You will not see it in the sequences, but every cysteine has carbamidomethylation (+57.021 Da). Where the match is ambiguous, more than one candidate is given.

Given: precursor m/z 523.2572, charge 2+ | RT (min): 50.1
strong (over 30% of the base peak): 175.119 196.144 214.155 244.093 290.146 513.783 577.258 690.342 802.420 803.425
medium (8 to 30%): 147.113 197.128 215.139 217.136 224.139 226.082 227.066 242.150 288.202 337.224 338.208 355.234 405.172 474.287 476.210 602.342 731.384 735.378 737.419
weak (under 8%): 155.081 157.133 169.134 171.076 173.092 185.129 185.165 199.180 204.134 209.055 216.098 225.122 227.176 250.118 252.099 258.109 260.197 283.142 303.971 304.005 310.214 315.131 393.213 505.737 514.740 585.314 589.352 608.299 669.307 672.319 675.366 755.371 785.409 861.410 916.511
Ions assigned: 175.119 = y1 +R | 288.202 = y2 +L | 474.287 = y3 +W | 602.342 = y4 +Q | 731.384 = y5 +E | 802.420 = y6 +A | 244.093 = b2 +DQ | 315.131 = b3 +A | 585.314 = y4-NH3 | 226.082 = b2-H2O | 227.066 = b2-NH3 | 216.098 = a2 | 514.740 = prec-NH3++
First choice: DQAEQWLR
Certainty: 99%
Alternative assignments: none
Calculated mass: 1044.4989 Da
Mass error: +0.9 ppm
Share of listed intensity explained: 26%
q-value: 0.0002
From protein: Actin filament-associated protein 1-like 2 (AFAP1L2, Q17R10)
Taxon: Bos taurus
Neutral mass: 1044.500 Da
Order not shown by the fragments: D1-Q2
Likely interfering peptide: QLLLTADDR (2+), giving 242.150 = b2 | 290.146 = y2 | 355.234 = b3 | 405.172 = y3 | 476.210 = y4 | 577.258 = y5 | 690.342 = y6 | 803.425 = y7 | 916.511 = y8

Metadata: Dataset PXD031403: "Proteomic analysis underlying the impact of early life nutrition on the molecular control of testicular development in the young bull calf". Origin (species): Bos taurus. Sample details: material: testes parenchyma. Digested with trypsin. For these measurements the instrument was Q Exactive and fragmentation was done by HCD.